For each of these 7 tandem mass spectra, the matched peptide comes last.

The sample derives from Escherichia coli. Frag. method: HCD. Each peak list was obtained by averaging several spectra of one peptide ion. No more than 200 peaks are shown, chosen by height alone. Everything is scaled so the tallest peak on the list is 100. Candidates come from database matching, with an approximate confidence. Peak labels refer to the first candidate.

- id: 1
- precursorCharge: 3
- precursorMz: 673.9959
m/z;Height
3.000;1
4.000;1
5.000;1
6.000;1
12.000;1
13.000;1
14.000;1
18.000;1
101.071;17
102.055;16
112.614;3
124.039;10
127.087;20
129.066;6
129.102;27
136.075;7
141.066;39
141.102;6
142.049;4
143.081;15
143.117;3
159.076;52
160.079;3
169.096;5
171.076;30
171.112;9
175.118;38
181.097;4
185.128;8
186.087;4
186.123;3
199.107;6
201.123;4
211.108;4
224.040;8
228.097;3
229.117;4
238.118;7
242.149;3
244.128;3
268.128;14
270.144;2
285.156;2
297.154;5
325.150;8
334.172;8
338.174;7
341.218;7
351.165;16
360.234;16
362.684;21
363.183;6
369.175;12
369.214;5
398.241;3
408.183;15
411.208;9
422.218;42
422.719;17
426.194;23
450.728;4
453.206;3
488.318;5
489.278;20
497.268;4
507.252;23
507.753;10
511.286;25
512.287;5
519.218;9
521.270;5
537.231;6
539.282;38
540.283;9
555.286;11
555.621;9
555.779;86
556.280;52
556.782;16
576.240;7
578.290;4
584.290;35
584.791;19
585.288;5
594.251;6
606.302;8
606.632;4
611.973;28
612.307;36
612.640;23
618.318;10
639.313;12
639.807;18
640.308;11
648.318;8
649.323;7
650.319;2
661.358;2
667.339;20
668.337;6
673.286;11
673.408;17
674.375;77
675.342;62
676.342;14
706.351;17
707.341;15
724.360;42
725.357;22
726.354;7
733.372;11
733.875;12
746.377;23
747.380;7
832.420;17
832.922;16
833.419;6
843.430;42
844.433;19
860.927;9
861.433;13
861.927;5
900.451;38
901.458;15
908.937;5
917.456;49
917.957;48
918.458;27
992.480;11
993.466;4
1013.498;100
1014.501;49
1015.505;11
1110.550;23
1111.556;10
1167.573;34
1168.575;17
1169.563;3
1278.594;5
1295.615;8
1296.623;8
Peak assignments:
175.12 → y1
360.23 → y3
489.28 → y4
618.32 → y5
338.17 → y6^2
746.38 → y7
843.43 → y8
422.22 → y8^2
900.45 → y9
450.73 → y9^2
917.46 → y19^2
611.97 → y19^3
908.94 → y19-NH3^2
159.08 → a2
369.21 → int(PTGI)
497.27 → int(PTGIQ)
101.07 → immonium Q
102.06 → immonium E
160.08 → a2+i
422.72 → y8^2+i
612.31 → y19^3+i
612.64 → y19^3+2i
747.38 → y7+i
844.43 → y8+i
901.46 → y9+i
917.96 → y19^2+i
918.46 → y19^2+2i
Possible sequences:
- GEPGPTGIQGPP(+31.99)GPAGEEGKR: high, 90%
Explained intensity: 28%
Residues the ladder does not order: G1-E2, P3-P12, G19-K20

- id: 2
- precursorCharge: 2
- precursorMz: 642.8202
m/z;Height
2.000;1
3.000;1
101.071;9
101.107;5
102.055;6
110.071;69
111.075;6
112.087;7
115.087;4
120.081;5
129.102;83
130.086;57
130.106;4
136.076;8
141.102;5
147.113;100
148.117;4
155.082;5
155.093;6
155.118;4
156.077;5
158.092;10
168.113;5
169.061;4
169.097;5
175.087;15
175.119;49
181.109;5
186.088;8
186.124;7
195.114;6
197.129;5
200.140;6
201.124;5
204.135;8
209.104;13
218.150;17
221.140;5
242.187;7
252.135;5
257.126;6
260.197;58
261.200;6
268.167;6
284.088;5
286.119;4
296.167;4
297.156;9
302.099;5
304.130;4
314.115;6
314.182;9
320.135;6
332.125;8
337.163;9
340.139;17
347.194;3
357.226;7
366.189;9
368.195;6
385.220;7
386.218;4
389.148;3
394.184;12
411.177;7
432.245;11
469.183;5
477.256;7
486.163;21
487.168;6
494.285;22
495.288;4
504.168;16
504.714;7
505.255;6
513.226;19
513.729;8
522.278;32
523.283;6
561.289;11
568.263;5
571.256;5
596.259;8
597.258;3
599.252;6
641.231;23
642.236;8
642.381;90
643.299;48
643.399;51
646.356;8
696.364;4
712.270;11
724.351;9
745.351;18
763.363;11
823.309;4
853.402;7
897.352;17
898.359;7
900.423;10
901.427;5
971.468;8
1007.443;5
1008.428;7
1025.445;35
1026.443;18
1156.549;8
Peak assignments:
147.11 → y1
260.20 → y2
432.25 → y4
561.29 → y5
763.36 → y6
900.42 → y7
971.47 → y8
1156.55 → y10
186.12 → b2
314.18 → b3
385.22 → b4
522.28 → b5
724.35 → b6
853.40 → b7
1025.45 → b9
513.23 → b9^2
129.10 → y1-H2O
130.09 → y1-NH3
242.19 → y2-H2O
745.35 → y6-H2O
168.11 → b2-H2O
169.10 → b2-NH3
297.16 → b3-NH3
368.20 → b4-NH3
505.26 → b5-NH3
1007.44 → b9-H2O
1008.43 → b9-NH3
504.71 → b9-NH3^2
101.11 → a1
357.23 → a4
494.29 → a5
696.36 → a6
158.09 → int(GQ-CO)
181.11 → int(AH-CO)
186.09 → int(GQ)
209.10 → int(AH)
257.13 → int(GQA)
284.09 → int(EGD-H2O)
302.10 → int(EGD)
304.13 → int(W(+15.99)E-CO)
314.12 → int(W(+15.99)E-H2O)
332.13 → int(W(+15.99)E)
337.16 → int(QAH)
340.14 → int(HW(+15.99))
389.15 → int(W(+15.99)EG)
394.18 → int(GQAH)
411.18 → int(AHW(+15.99))
469.18 → int(HW(+15.99)E)
504.17 → int(W(+15.99)EGD)
101.07 → immonium Q
102.06 → immonium E
110.07 → immonium H
111.08 → immonium H+i
130.11 → y1-H2O+i
148.12 → y1+i
261.20 → y2+i
386.22 → b4+i
495.29 → a5+i
513.73 → b9^2+i
523.28 → b5+i
901.43 → y7+i
1026.44 → b9+i
Possible sequences:
- KGQAHW(+15.99)EGDIK: very high, 99%
Explained intensity: 62%
Residues the ladder does not order: G8-D9

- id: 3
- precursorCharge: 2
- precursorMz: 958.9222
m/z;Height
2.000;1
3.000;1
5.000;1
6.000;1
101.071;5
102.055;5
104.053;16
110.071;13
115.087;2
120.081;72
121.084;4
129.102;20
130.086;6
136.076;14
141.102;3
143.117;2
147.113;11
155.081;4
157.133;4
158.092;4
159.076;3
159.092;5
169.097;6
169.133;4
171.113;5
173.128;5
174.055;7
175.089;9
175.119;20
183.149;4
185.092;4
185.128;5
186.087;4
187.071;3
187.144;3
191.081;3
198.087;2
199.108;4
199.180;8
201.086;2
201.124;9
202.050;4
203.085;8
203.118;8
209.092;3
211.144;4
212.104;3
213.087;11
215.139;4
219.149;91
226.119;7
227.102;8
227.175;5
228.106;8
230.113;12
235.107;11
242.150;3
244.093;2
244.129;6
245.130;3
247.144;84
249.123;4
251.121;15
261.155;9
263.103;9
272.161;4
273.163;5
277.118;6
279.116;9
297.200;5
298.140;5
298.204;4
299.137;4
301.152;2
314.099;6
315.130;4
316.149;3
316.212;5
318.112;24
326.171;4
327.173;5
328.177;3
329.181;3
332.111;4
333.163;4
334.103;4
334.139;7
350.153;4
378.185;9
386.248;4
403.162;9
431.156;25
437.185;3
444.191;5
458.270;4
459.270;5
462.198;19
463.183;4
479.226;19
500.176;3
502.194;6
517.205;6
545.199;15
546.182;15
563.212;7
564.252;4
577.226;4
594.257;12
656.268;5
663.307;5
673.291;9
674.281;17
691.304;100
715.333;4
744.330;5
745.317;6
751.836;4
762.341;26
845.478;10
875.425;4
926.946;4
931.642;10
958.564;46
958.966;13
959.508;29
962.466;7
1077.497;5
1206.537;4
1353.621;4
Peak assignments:
147.11 → y1
261.16 → y2
479.23 → y3
594.26 → y4
691.30 → y5
762.34 → y6
875.43 → y7
962.47 → y8
1077.50 → y9
1206.54 → y10
1353.62 → y11
247.14 → b2
378.19 → b3
564.25 → b5
129.10 → y1-H2O
130.09 → y1-NH3
244.13 → y2-NH3
462.20 → y3-NH3
577.23 → y4-NH3
673.29 → y5-H2O
674.28 → y5-NH3
744.33 → y6-H2O
745.32 → y6-NH3
219.15 → a2
141.10 → int(AP-CO)
157.13 → int(LA-CO)
159.08 → int(AD-CO)
169.10 → int(AP)
173.13 → int(SL-CO)
175.09 → int(MA-CO)
185.09 → int(PD-CO)
185.13 → int(LA)
187.07 → int(AD)
201.12 → int(SL)
203.09 → int(MA)
213.09 → int(PD)
235.11 → int(DF-CO)
249.12 → int(FE-CO)
251.12 → int(FM-CO)
263.10 → int(DF)
272.16 → int(SLA)
277.12 → int(FE)
279.12 → int(FM)
298.14 → int(DSL-H2O)
314.10 → int(EDS-H2O)
316.15 → int(DSL)
318.11 → int(MAD)
332.11 → int(EDS)
334.10 → int(DW(+31.99))
334.14 → int(ADF)
350.15 → int(FMA)
431.16 → int(PDW(+31.99))
463.18 → int(ADFE)
502.19 → int(APDW(+31.99))
545.20 → int(PDW(+31.99)N)
102.06 → immonium E
104.05 → immonium M
120.08 → immonium F
159.09 → immonium W
121.08 → immonium F+i
Possible sequences:
- VFMADFEDSLAPDW(+31.99)NK: very high, 99%
Explained intensity: 66%
Residues the ladder does not order: V1-F2, A4-D5

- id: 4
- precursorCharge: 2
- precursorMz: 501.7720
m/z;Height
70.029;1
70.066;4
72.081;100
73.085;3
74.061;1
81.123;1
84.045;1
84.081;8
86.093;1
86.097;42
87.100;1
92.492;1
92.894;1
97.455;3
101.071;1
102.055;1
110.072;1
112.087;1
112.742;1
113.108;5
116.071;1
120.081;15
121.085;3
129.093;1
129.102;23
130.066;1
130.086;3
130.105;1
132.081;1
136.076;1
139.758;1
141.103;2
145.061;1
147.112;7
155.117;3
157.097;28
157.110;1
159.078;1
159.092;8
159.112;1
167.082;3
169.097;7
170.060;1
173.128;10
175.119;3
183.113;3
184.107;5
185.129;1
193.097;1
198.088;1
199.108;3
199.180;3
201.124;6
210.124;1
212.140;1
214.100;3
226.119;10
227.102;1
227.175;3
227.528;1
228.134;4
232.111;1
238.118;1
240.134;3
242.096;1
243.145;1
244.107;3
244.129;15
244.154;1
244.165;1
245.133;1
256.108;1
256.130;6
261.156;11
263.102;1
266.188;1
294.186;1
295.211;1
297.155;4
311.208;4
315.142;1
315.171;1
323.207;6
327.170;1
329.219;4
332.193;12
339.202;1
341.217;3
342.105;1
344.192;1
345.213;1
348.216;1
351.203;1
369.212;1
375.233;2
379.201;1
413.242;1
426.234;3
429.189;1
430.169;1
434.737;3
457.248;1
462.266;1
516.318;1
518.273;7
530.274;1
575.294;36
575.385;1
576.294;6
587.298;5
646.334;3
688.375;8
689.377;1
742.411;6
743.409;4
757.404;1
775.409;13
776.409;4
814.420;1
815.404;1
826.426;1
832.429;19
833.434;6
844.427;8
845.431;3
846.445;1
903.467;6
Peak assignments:
147.11 → y1
261.16 → y2
332.19 → y3
518.27 → y4
575.29 → y5
688.38 → y6
775.41 → y7
832.43 → y8
228.13 → b2
315.17 → b3
129.10 → y1-H2O
130.09 → y1-NH3
243.15 → y2-H2O
244.13 → y2-NH3
757.40 → y7-H2O
379.20 → y7-H2O^2
814.42 → y8-H2O
815.40 → y8-NH3
210.12 → b2-H2O
297.16 → b3-H2O
145.06 → int(GS)
173.13 → int(SL-CO)
183.11 → int(SL-H2O)
201.12 → int(SL)
244.11 → int(GW)
315.14 → int(GWA)
429.19 → int(GWAN)
72.08 → immonium V
84.08 → immonium K-NH3
86.10 → immonium L/I
159.09 → immonium W
73.09 → immonium V+i
87.10 → immonium L/I+i
130.11 → y1-H2O+i
245.13 → y2-NH3+i
576.29 → y5+i
689.38 → y6+i
776.41 → y7+i
833.43 → y8+i
Possible sequences:
- (+71.04)-VGSLGWANK: very high, 99%
Explained intensity: 63%
Residues the ladder does not order: none

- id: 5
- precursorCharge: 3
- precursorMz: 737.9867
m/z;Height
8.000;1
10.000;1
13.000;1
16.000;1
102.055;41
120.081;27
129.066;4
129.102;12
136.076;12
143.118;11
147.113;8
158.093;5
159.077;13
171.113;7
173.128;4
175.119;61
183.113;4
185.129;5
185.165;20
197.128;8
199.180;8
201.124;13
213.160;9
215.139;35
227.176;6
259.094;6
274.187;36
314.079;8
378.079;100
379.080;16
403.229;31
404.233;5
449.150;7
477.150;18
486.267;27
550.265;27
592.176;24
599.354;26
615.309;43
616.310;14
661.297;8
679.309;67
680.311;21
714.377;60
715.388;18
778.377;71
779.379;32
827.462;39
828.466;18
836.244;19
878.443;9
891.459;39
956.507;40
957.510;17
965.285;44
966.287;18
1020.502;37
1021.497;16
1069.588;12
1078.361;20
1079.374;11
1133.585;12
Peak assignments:
175.12 → y1
274.19 → y2
403.23 → y3
550.27 → y4
679.31 → y5
778.38 → y6
891.46 → y7
1020.50 → y8
1133.59 → y9
158.09 → y1-NH3
486.27 → y4-CH4SO
615.31 → y5-CH4SO
661.30 → y5-H2O
714.38 → y6-CH4SO
827.46 → y7-CH4SO
956.51 → y8-CH4SO
1069.59 → y9-CH4SO
102.06 → immonium E
404.23 → y3+i
616.31 → y5-CH4SO+i
680.31 → y5+i
715.39 → y6-CH4SO+i
779.38 → y6+i
828.47 → y7-CH4SO+i
957.51 → y8-CH4SO+i
1021.50 → y8+i
Possible sequences:
- C(+28.99)DMVDDEELLELVEM(+15.99)EVR: very high, 99%
Explained intensity: 60%
Residues the ladder does not order: C1-L9

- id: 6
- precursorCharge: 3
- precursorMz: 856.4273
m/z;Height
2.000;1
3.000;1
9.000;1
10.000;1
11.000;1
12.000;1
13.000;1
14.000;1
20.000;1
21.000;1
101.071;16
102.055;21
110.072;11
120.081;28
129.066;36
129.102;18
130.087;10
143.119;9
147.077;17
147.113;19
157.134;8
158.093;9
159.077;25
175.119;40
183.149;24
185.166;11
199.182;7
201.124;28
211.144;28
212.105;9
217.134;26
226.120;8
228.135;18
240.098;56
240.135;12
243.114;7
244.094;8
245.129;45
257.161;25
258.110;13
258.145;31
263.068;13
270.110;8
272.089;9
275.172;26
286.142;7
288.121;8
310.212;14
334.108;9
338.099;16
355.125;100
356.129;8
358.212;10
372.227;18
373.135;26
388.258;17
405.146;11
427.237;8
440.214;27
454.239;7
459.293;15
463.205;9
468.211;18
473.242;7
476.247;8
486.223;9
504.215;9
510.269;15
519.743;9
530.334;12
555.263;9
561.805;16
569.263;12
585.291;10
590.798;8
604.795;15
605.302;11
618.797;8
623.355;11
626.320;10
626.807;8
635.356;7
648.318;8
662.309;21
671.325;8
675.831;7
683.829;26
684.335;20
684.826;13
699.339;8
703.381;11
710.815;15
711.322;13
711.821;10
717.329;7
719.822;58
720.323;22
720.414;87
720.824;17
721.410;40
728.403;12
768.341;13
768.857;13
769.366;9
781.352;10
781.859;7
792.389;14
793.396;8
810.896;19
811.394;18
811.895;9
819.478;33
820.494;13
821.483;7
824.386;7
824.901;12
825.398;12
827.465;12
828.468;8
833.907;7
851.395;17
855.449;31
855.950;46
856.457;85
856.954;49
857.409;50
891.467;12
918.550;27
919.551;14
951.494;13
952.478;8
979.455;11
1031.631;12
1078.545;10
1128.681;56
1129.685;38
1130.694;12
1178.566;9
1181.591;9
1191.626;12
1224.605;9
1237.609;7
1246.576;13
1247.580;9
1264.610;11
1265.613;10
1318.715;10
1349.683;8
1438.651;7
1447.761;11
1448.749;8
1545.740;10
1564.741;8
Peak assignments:
147.11 → y1
275.17 → y2
388.26 → y3
459.29 → y4
530.33 → y5
258.11 → b2
373.14 → b3
486.22 → b4
585.29 → b5
129.10 → y1-H2O
130.09 → y1-NH3
257.16 → y2-H2O
258.15 → y2-NH3
1318.72 → y13-CH4SO
1447.76 → y14-CH4SO
240.10 → b2-H2O
355.13 → b3-H2O
468.21 → b4-H2O
792.39 → b7-H2O
1224.61 → b11-H2O
102.06 → a1
286.14 → int(VEG)
473.24 → int(PFVE)
101.07 → immonium Q
120.08 → immonium F
356.13 → b3-H2O+i
793.40 → b7-H2O+i
1448.75 → y14-CH4SO+i
Possible sequences:
- EQDLVQPFVEGLADIVDM(+15.99)AAIQK plus a sodium ion in place of a proton (+21.982 Da), site not determined: high, 90%

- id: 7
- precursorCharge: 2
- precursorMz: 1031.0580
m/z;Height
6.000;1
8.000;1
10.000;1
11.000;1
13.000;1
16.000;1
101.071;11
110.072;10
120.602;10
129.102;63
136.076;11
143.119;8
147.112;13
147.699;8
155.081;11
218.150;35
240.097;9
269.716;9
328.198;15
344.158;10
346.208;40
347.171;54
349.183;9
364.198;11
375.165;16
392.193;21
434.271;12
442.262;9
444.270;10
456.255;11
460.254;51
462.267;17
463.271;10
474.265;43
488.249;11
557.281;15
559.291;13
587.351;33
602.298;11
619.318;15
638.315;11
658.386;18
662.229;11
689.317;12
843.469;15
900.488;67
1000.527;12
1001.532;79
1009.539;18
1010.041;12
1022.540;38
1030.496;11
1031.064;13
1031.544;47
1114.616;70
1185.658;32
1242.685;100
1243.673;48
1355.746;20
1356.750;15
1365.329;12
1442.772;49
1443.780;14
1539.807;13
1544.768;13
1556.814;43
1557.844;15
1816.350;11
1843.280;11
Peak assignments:
147.11 → y1
218.15 → y2
346.21 → y3
474.27 → y4
587.35 → y5
658.39 → y6
843.47 → y8
900.49 → y9
1001.53 → y10
1114.62 → y11
1185.66 → y12
1242.69 → y13
1355.75 → y14
1442.77 → y15
1556.81 → y16
392.19 → b3
619.32 → b5
129.10 → y1-H2O
328.20 → y3-H2O
456.26 → y4-H2O
1539.81 → y16-NH3
375.17 → b3-NH3
488.25 → b4-NH3
602.30 → b5-NH3
689.32 → b6-NH3
364.20 → a3
1022.54 → prec-NH3^2
1031.06 → prec^2
344.16 → int(TGGQ)
101.07 → immonium Q
136.08 → immonium Y
1243.67 → y13+i
1356.75 → y14+i
1443.78 → y15+i
Possible sequences:
- KGY(+43.01)INSLGALTGGQALQQAK: very high, 99%
Explained intensity: 69%
Residues the ladder does not order: K1-Y3, G13-Q14